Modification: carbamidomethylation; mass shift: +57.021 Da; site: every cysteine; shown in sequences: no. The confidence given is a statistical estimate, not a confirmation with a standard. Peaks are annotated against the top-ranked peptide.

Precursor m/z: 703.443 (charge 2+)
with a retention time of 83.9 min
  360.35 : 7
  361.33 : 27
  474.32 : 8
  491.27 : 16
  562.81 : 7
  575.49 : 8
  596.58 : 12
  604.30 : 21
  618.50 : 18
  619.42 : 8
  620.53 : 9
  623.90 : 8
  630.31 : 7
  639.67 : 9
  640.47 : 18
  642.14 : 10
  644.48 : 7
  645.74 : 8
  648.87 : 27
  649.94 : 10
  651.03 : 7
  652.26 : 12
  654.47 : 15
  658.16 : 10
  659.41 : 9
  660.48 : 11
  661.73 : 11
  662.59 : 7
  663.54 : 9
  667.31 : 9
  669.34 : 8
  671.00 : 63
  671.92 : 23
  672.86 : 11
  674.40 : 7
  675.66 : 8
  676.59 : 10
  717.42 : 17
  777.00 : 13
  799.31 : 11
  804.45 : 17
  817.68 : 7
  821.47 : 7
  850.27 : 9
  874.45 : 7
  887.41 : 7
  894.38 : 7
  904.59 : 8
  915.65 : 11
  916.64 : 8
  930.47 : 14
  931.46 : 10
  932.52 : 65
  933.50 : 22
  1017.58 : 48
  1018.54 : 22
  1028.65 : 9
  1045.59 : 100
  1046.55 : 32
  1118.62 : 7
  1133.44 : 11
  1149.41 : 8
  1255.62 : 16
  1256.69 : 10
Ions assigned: [(361.33, "y3"), (474.32, "y4"), (491.27, "b4"), (604.30, "b5"), (717.42, "b6"), (804.45, "b7"), (904.59, "a8"), (915.65, "y8"), (916.64, "y8 iso1"), (932.52, "b8"), (933.50, "b8 iso1"), (1017.58, "a9"), (1028.65, "b9-17"), (1045.59, "b9"), (1046.55, "b9 iso1"), (1255.62, "b11"), (1256.69, "b11 iso1")]
Shortlist:
1. R[+6.0201]AQEILSQLPIK[+4.0251], 0.99
Modifications: a heavy SILAC label on R1 and a SILAC label on K12
Formula: C56[13C]6H106[2H]4N18O18
Bond coverage: 7 of 11
Protein match: Glutaredoxin-1 (GLRX, P35754)
Position in protein: 28-39

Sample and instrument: Biological source: Homo sapiens. The sample: strain: RPE-1; material: cell lysate; extract: GFP nanotrap immunoprecipitation; silac channels: GFP (light), GFP-SNX3 (medium), GFP-SNX12 (heavy). Proteins were proteolysed with trypsin. The measurements used LTQ Orbitrap Velos as the mass spectrometer and CID for fragmentation. Fragment tolerance: 0.5 m/z.